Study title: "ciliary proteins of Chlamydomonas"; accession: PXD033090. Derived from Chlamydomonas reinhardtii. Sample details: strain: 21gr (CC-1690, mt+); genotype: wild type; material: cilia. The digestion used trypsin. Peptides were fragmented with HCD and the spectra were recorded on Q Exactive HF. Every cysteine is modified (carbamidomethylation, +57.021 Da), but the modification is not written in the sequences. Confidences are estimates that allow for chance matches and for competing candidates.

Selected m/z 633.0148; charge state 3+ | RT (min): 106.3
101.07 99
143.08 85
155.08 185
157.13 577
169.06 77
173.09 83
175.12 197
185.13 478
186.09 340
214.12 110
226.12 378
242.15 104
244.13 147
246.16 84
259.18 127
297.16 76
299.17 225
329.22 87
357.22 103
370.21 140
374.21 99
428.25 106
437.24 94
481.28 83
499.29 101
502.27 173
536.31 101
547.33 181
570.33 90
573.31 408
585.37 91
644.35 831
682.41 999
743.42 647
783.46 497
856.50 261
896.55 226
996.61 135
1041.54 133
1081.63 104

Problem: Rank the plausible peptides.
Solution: ATALAAAAAGSNALVAAQQAR
Match probability: 0.99

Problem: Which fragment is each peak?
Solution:
175.12 → y1
246.16 → y2
374.21 → y3
502.27 → y4
573.31 → y5
644.35 → y6
743.42 → y7
856.50 → y8
173.09 → b2
244.13 → b3
357.22 → b4
428.25 → b5
499.29 → b6
155.08 → b2-H2O
226.12 → b3-H2O
481.28 → b6-H2O
329.22 → a4
143.08 → int. AA
157.13 → int. AL-CO
185.13 → int. AL
186.09 → int. NA
214.12 → int. AAA
242.15 → int. VAA
299.17 → int. NAL
370.21 → int. VAAQ
101.07 → imm Q

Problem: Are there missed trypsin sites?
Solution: None were missed.

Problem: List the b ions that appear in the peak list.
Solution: b2, b3, b4, b5 and b6.